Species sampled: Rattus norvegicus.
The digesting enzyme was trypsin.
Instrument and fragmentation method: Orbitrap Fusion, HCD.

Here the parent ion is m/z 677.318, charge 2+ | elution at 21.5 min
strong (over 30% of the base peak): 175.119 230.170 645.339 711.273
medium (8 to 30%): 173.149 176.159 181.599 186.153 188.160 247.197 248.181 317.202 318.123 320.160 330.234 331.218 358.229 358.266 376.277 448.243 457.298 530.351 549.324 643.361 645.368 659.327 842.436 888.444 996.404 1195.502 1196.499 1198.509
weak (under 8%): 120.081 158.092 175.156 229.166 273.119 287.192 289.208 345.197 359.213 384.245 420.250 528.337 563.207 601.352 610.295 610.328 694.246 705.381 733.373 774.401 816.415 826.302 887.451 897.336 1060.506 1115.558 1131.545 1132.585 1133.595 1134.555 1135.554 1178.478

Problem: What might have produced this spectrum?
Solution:
- [+229.1629]-QVADMNMC[+57.0215]R - almost certain, 99%

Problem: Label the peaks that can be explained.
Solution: y1-NH3 (158.092); y1 (175.119); intact tag (230.170); y2-NH3 (318.123); a1 (330.234); b1 (358.229); b2 (457.298); b3 (528.337); y4-NH3 (563.207); b4 (643.361); y5-NH3 (694.246); y5 (711.273); b5 (774.401); y6 (826.302); b6 (888.444); y7 (897.336); y8 (996.404)

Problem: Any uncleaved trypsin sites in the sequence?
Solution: No missed sites.

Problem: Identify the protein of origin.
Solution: Kelch-like protein 3 (Klhl3, F1LZ52), residues 519 to 527; the same sequence is also encoded elsewhere (other genes: 3).

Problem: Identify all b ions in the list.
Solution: b1, b2, b3, b4, b5 and b6.